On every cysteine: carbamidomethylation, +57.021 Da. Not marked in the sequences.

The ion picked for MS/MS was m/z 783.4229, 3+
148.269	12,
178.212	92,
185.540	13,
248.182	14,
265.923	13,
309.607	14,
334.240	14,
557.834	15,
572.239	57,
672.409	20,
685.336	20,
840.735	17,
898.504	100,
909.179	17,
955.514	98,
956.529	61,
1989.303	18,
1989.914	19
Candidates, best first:
1. [-17.0265]-QIAEM[+15.9949]LPGILSQLGPEGLNQLK (confidence 0.60)
What each peak is: 572.24 [b5] | 672.41 [y6] | 898.50 [y8] | 955.51 [y9]

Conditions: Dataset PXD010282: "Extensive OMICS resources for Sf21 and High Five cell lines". Species in the dataset: Spodoptera frugiperda and Trichoplusia ni. Conditions of this sample: strain: High Five; material: cells; extract: tryptic peptides, high pH reversed-phase prefractionated; method: MaxQuant Andromeda peak list, HCD FTMS. The protease here was trypsin. The software merged each recognised isotope cluster into one peak at charge 1.